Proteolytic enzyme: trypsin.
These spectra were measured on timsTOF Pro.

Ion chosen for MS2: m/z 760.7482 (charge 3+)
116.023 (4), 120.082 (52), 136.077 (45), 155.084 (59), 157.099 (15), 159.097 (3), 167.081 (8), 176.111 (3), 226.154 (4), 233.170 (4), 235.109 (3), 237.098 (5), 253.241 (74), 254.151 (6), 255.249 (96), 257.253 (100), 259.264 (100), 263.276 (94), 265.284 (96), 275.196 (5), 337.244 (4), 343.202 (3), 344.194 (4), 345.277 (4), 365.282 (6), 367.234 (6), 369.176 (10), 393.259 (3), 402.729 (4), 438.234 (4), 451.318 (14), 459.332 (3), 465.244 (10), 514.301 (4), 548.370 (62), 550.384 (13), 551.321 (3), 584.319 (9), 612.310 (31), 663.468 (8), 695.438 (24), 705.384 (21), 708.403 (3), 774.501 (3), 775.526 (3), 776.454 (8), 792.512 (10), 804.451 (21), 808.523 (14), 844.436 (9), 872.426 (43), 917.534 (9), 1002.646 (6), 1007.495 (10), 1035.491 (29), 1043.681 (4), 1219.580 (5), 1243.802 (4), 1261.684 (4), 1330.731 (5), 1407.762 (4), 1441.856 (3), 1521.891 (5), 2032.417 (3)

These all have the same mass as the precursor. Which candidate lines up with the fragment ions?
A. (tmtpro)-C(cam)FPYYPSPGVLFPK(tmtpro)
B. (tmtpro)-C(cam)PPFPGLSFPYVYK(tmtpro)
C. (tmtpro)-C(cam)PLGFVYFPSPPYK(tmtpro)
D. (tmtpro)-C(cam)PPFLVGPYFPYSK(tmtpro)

Pick A, (tmtpro)-C(cam)FPYYPSPGVLFPK(tmtpro). Matched fragment ions of the b and y series: 9 for A, 2 for B, 2 for C and 2 for D.

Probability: 0.99
Interpreted peaks:
imm F	120.082
imm Y	136.077
PGV internal	254.151
PGVL internal	367.234
PSPGV internal	438.234
y1	451.318
b1	465.244
PGVLF internal	514.301
y2	548.370
a2	584.319
b2	612.310
y3	695.438
y4	808.523
a4	844.436
b4	872.426
a5	1007.495
b5	1035.491
b7	1219.580